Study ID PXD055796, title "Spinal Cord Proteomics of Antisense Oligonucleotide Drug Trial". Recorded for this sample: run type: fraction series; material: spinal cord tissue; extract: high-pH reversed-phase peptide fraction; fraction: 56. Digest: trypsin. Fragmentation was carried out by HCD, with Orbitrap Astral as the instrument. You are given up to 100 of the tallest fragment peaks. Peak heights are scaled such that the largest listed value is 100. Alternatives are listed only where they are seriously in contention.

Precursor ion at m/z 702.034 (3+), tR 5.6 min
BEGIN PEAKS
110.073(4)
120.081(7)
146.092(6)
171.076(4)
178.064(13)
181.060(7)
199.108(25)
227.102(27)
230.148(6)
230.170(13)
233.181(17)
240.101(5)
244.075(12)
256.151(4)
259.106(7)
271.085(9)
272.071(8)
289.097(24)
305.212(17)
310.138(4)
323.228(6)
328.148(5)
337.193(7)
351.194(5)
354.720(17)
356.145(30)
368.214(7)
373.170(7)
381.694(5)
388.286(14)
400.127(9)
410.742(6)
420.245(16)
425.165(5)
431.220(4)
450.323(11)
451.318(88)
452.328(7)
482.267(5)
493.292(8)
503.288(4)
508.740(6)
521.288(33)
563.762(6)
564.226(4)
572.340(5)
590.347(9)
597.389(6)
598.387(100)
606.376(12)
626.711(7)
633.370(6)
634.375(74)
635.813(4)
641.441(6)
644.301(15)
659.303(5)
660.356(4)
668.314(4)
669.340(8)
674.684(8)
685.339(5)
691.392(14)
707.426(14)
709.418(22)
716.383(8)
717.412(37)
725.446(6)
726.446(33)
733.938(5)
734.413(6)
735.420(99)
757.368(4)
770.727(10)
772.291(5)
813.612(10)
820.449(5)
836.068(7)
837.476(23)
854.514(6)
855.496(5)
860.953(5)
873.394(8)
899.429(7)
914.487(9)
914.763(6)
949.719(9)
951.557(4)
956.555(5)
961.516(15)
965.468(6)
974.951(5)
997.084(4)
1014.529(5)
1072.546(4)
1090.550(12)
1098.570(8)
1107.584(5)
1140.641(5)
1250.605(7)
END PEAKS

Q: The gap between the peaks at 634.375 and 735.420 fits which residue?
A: Gap of 101.045 observed, consistent with residue mass 101.048 for threonine (T).

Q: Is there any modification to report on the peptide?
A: Yes. The peptide carries the following: a TMTpro tag on the N-terminus, carbamidomethylation on C8 and a TMTpro tag on K12.

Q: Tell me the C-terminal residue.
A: It is lysine (K).

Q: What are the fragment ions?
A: 451.318 -> y1 +K(tmtpro); 598.387 -> y2 +F; 726.446 -> y3 +Q; 854.514 -> y4 +Q; 1014.529 -> y5 +C(cam); 685.339 -> y8++ +PEE; 420.245 -> b1 +(tmtpro)-D; 521.288 -> b2 +T; 634.375 -> b3 +L; 735.420 -> b4 +T; 961.516 -> b6 +PE; 1090.550 -> b7 +E; 1250.605 -> b8 +C(cam); 709.418 -> y3-NH3; 837.476 -> y4-NH3; 717.412 -> b4-H2O; 1072.546 -> b7-H2O; 493.292 -> a2; 606.376 -> a3; 707.426 -> a4; 199.108 -> internal TP; 227.102 -> internal PE; 289.097 -> internal C(cam)Q; 310.138 -> internal TPE-H2O; 328.148 -> internal TPE; 356.145 -> internal PEE; 564.226 -> internal C(cam)QQF; 772.291 -> internal PEEC(cam)QQ; 120.081 -> immonium F; 305.212 -> whole tag

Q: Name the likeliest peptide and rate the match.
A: (tmtpro)-DTLTPEEC(cam)QQFK(tmtpro), probability 99%